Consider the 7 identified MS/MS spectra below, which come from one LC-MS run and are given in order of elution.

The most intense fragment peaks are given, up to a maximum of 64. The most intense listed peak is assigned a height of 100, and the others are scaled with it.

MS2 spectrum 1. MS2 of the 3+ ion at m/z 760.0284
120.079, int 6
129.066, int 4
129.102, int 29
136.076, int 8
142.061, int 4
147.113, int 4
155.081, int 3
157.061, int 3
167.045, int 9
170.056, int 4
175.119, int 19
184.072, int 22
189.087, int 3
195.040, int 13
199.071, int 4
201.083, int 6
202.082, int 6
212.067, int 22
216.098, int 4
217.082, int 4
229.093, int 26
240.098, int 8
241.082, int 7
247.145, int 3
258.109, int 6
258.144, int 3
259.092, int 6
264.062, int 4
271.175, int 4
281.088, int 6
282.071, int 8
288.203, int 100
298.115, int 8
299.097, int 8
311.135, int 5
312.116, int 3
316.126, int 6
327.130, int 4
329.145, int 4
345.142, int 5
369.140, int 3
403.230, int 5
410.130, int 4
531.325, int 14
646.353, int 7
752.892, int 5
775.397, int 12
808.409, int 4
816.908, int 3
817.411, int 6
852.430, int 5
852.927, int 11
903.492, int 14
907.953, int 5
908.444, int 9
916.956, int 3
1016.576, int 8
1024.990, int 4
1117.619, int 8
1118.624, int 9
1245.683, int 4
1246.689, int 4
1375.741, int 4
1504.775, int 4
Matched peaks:
* 175.119 = y1
* 184.072 = internal NS-H2O
* 189.087 = internal SE-CO
* 199.071 = internal SE-H2O
* 202.082 = internal NS
* 212.067 = b2-NH3
* 217.082 = internal SE
* 229.093 = b2
* 240.098 = internal EQ-H2O
* 241.082 = internal EE-H2O
* 258.109 = internal EQ
* 258.144 = internal KE
* 259.092 = internal EE
* 271.175 = y2-NH3
* 288.203 = y2
* 298.115 = b3-H2O
* 299.097 = b3-NH3
* 311.135 = internal EQA-H2O
* 316.126 = b3
* 327.130 = internal SEQ-H2O
* 329.145 = internal EQA
* 345.142 = internal SEQ
* 403.230 = y3
* 531.325 = y4
* 646.353 = y5
* 775.397 = y6
* 816.908 = y13++
* 817.411 = y13++ isotope
* 852.430 = y14++
* 852.927 = y14++ isotope
* 903.492 = y7
* 1016.576 = y8
* 1117.619 = y9
* 1118.624 = y9 isotope
* 1245.683 = y10
* 1246.689 = y10 isotope
Top candidate: NNSEQAEEEQTLKEDKDLR as its M+2 isotope, probable / NNSEQ[Deamidated]AEEEQTLKEDKDLR as its M+1 isotope, outside chance

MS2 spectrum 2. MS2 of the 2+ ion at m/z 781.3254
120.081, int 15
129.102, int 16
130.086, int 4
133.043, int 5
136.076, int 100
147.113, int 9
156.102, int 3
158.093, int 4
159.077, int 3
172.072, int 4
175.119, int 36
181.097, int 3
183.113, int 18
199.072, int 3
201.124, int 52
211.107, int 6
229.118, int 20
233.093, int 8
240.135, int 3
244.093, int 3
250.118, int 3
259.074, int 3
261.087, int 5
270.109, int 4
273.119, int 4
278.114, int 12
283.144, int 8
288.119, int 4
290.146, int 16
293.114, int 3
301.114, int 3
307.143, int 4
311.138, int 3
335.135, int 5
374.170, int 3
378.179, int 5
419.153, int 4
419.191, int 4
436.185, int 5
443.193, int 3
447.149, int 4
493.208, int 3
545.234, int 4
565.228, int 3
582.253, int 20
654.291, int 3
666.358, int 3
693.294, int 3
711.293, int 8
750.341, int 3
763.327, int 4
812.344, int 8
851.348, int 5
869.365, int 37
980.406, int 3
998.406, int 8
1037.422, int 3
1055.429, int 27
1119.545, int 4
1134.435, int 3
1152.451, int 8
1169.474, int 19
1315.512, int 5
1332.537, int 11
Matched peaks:
* 136.076 = Imm-Y
* 158.093 = y1-NH3
* 159.077 = internal GT
* 172.072 = internal NG
* 175.119 = y1
* 201.124 = a2
* 211.107 = b2-H2O
* 229.118 = b2
* 244.093 = internal GEG
* 250.118 = internal YN-CO
* 270.109 = internal EGT-H2O
* 273.119 = y2-NH3
* 278.114 = internal YN
* 288.119 = internal EGT
* 290.146 = y2
* 293.114 = internal EY
* 301.114 = internal NGE
* 335.135 = internal YNG
* 374.170 = b3-H2O
* 419.191 = y3
* 545.234 = b5-H2O
* 565.228 = y4-NH3
* 582.253 = y4
* 711.293 = y5
* 812.344 = y6
* 851.348 = y7-H2O
* 869.365 = y7
* 980.406 = y8-H2O
* 998.406 = y8
* 1037.422 = y9-H2O
* 1055.429 = y9
* 1152.451 = y10-NH3
* 1169.474 = y10
* 1315.512 = y11-NH3
* 1332.537 = y11
Top candidate: EVYNGEGTEYEDR as its M+1 isotope, secure

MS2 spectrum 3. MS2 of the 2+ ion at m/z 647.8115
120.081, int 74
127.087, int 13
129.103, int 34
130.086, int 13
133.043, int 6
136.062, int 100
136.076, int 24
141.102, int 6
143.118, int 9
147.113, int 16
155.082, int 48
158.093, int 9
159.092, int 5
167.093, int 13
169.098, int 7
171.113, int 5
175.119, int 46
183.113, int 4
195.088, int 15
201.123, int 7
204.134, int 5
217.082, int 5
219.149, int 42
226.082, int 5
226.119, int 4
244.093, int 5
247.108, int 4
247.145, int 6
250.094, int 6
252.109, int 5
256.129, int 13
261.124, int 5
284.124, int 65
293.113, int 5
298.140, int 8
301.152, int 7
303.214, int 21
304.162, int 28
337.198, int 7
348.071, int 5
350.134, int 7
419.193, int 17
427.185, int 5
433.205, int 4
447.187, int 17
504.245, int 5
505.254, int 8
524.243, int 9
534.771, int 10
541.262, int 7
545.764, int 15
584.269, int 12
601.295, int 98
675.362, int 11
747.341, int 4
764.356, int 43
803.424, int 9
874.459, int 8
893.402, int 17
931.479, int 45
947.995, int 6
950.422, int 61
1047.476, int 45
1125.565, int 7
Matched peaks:
* 120.081 = Imm-F
* 127.087 = internal PG-CO
* 136.076 = Imm-Y
* 141.102 = internal PA-CO
* 155.082 = internal PG
* 158.093 = y1-NH3
* 169.098 = internal PA
* 175.119 = y1
* 219.149 = a2
* 247.145 = b2
* 261.124 = internal YP
* 284.124 = internal PGE
* 293.113 = internal EY
* 298.140 = internal PAE
* 301.152 = y5++
* 304.162 = y2
* 350.134 = internal GEY
* 427.185 = internal PAEE
* 433.205 = y3
* 447.187 = internal PGEY
* 504.245 = y4
* 505.254 = y4 isotope
* 524.243 = y9++
* 584.269 = y5-NH3
* 601.295 = y5
* 764.356 = y6
* 893.402 = y7
* 950.422 = y8
* 1047.476 = y9
Top candidate: FVPGEYPAEER as its M+1 isotope, secure

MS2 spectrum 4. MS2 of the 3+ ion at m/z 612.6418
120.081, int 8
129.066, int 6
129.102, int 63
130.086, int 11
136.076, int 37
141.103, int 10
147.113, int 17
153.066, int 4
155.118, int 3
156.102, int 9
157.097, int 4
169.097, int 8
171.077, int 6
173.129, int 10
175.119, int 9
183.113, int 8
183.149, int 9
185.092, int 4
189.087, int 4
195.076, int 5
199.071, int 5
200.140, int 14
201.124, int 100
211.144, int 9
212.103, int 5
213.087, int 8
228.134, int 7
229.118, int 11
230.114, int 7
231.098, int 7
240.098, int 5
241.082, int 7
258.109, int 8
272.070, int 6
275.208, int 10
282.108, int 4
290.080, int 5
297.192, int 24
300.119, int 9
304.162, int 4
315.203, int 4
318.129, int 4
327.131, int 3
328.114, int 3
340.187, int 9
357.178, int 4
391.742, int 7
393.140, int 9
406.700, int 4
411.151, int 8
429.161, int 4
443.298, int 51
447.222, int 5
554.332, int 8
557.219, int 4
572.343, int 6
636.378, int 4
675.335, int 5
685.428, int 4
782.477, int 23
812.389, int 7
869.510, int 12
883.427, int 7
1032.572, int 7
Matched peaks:
* 129.102 = y1-H2O
* 130.086 = y1-NH3
* 136.076 = Imm-Y
* 141.103 = internal PA-CO
* 147.113 = y1
* 157.097 = internal SP-CO
* 169.097 = internal PA
* 171.077 = internal ST-H2O
* 183.149 = internal PL-CO
* 185.092 = internal SP
* 189.087 = internal ST
* 200.140 = internal AK
* 201.124 = a2
* 211.144 = internal PL
* 213.087 = internal TE-H2O
* 229.118 = b2
* 230.114 = internal QE-CO
* 231.098 = internal TE
* 240.098 = internal QE-H2O
* 258.109 = internal QE
* 275.208 = y2
* 297.192 = internal PAK
* 300.119 = internal EST-H2O
* 318.129 = internal EST
* 340.187 = internal PLE
* 357.178 = b3
* 391.742 = y7++
* 443.298 = y4
* 554.332 = y5-H2O
* 572.343 = y5
* 685.428 = y6
* 782.477 = y7
* 869.510 = y8
* 1032.572 = y9
Top candidate: DIQESTEYSPLEPAKK as its M+1 isotope, secure

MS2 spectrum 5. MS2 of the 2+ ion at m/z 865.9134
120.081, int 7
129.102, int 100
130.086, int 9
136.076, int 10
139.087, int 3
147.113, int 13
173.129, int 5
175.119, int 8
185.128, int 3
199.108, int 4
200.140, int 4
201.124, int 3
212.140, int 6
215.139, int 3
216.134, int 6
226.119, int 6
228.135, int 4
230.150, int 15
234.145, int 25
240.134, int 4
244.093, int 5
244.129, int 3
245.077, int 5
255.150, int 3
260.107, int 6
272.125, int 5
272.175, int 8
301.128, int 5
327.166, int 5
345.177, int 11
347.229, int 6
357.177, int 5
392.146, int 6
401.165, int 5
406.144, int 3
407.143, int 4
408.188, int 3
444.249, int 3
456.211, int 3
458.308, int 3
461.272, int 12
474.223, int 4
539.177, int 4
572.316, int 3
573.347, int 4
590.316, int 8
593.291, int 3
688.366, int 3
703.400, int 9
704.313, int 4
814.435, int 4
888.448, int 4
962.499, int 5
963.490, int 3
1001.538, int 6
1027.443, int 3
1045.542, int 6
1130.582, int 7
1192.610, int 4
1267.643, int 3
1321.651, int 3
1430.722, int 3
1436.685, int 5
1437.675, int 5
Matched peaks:
* 120.081 = Imm-F
* 129.102 = y1-H2O
* 130.086 = y1-NH3
* 147.113 = y1
* 212.140 = b2-H2O
* 216.134 = y2-H2O
* 230.150 = b2
* 234.145 = y2
* 327.166 = b3-H2O
* 345.177 = b3
* 347.229 = y3
* 357.177 = internal LEN
* 392.146 = internal DEF
* 407.143 = internal M[Oxidation]MQ
* 444.249 = y4-NH3
* 456.211 = b4-H2O
* 461.272 = y4
* 474.223 = b4
* 590.316 = y5
* 703.400 = y6
* 814.435 = y7-NH3
* 962.499 = y8
* 1045.542 = y9-CH4SO
* 1192.610 = y10-CH4SO
* 1321.651 = y11-CH4SO
Top candidate: TKDEFM[Oxidation]MQLENLSK as its M+1 isotope, probable

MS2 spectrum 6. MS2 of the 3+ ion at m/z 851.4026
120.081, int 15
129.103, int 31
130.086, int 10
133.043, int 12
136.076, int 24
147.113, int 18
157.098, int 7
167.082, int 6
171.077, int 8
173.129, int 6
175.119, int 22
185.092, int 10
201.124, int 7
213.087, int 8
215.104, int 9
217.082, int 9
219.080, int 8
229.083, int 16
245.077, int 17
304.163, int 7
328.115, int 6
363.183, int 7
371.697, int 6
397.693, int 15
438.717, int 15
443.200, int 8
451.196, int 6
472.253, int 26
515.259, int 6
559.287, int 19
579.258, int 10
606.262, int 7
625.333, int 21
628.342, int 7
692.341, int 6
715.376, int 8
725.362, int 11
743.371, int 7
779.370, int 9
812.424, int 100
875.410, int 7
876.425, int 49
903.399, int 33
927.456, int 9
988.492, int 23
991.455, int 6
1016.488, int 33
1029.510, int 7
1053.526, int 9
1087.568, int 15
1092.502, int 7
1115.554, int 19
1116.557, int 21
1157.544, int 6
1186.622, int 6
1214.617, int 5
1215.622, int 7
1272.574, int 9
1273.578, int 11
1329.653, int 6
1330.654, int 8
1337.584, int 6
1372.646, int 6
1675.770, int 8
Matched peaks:
* 133.043 = Imm-C(cam)
* 175.119 = y1
* 304.163 = y2
* 363.183 = b7-H2O++
* 438.717 = y7++
* 443.200 = b8-H2O++
* 451.196 = y3
* 472.253 = b4
* 515.259 = y4-CH4SO
* 559.287 = b5
* 579.258 = y4
* 628.342 = y5-CH4SO
* 692.341 = y5
* 715.376 = a7
* 725.362 = b7-H2O
* 743.371 = b7
* 779.370 = y6
* 812.424 = y7-CH4SO
* 875.410 = a8
* 876.425 = y7
* 903.399 = b8
* 927.456 = y8-CH4SO
* 988.492 = a9
* 991.455 = y8
* 1016.488 = b9
* 1092.502 = y9
* 1115.554 = b10
* 1116.557 = b10 isotope
* 1157.544 = y10-CH4SO
* 1186.622 = a11
* 1214.617 = b11
* 1215.622 = b11 isotope
* 1272.574 = y11-CH4SO
* 1273.578 = y11-CH4SO isotope
* 1329.653 = b12
* 1330.654 = b12 isotope
Top candidate: RLSDSPSC[Carbamidomethyl]IVVDETDPSLQM[Oxidation]ER as its M+2 isotope, secure

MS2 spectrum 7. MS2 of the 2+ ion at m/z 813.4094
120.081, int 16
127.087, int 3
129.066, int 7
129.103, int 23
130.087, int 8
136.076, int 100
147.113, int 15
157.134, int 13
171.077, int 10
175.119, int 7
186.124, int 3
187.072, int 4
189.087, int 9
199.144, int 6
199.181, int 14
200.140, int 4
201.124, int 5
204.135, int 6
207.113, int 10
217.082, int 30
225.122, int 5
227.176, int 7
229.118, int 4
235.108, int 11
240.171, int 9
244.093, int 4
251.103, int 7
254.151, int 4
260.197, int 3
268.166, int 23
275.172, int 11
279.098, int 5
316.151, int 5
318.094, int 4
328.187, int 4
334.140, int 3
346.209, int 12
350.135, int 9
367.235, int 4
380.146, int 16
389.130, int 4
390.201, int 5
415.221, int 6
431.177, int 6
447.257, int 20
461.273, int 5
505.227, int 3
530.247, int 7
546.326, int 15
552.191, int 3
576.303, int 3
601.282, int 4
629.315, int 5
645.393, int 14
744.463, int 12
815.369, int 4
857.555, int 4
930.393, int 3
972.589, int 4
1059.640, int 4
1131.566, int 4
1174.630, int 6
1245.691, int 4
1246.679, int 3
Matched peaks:
* 129.066 = internal AG
* 129.103 = y1-H2O
* 130.087 = y1-NH3
* 136.076 = Imm-Y
* 147.113 = y1
* 187.072 = internal AD
* 189.087 = a2
* 199.144 = internal VV
* 200.140 = y2-H2O
* 201.124 = y2-NH3
* 207.113 = internal YA-CO
* 217.082 = b2
* 229.118 = internal DI
* 235.108 = internal YA
* 251.103 = internal DY-CO
* 275.172 = y3
* 279.098 = internal DY
* 316.151 = internal SDI
* 318.094 = internal DSD
* 328.187 = internal DIV
* 346.209 = y4
* 350.135 = internal DYA
* 380.146 = b3
* 389.130 = internal ADSD
* 415.221 = internal SDIV
* 431.177 = internal DSDI
* 447.257 = y5
* 546.326 = y6
* 645.393 = y7
* 744.463 = y8
* 1174.630 = y12
Top candidate: TDYADSDIVVVTAGAK as its M+1 isotope, secure

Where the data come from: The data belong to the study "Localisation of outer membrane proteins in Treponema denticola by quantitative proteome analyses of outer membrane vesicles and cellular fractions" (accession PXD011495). This one is from Treponema denticola ATCC 35405. Conditions of this sample: strain: ATCC 35405. The proteins had been digested by trypsin. Fragmentation was carried out by HCD, with Q Exactive as the instrument.